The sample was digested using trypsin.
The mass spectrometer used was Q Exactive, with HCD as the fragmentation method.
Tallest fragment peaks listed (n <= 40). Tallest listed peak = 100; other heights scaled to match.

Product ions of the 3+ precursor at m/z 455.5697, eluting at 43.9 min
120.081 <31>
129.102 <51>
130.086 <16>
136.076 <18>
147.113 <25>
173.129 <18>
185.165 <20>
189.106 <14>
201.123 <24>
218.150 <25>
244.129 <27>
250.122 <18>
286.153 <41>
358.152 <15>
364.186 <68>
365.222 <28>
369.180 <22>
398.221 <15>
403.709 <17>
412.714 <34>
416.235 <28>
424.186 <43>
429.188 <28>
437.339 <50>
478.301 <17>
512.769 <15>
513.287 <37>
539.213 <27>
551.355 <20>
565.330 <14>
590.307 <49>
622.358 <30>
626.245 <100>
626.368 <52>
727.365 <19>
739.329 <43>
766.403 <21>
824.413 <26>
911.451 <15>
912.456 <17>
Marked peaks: y1 at 147.113; y2 at 218.150; y3 at 365.222; y4 at 478.301; y5 at 565.330; y6 at 622.358; y8 at 766.403; b4 at 429.188; y1-H2O at 129.102; y1-NH3 at 130.086; y2-NH3 at 201.123; int(VGS) at 244.129; int(GYH) at 358.152; immonium F at 120.081; immonium Y at 136.076
Sequences that fit:
  AGYHAVGSGSLFAK: near certain, 99%
Elemental formula: C62H93N17O18; Monoisotopic mass: 1363.6884 Da; Precursor mass error: -0.9 ppm; Backbone bonds with an ion: 8 of 13; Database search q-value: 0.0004